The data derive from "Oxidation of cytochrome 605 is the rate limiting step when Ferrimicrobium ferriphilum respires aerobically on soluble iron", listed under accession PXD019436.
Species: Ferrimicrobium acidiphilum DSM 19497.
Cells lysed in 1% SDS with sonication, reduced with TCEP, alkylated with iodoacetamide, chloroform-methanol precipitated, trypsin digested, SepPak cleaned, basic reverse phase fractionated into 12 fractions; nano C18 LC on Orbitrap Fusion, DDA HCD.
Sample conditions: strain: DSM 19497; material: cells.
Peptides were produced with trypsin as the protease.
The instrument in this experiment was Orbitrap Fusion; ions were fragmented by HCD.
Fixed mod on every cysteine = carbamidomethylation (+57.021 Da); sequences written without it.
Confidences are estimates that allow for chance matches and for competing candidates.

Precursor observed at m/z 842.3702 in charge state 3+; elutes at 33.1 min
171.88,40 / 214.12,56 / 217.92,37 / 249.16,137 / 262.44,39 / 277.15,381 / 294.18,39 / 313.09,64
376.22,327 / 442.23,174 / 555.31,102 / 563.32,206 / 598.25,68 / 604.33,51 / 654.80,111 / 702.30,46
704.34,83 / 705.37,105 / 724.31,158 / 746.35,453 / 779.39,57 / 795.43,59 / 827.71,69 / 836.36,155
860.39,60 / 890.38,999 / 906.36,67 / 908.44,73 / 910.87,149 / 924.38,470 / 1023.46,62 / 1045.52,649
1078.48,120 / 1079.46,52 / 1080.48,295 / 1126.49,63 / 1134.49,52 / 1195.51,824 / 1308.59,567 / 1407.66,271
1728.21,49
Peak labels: 705.37 (y6); 1078.48 (y9); 890.38 (y14++); 1134.49 (y18++); 746.35 (b6); 724.31 (b11++); 910.87 (b14++); 836.36 (precursor-H2O+++)
Likeliest peptide: RTPFEDWRDEDEEDTSGWVR
Est. probability: 60%
Precursor neutral mass: 2524.089 Da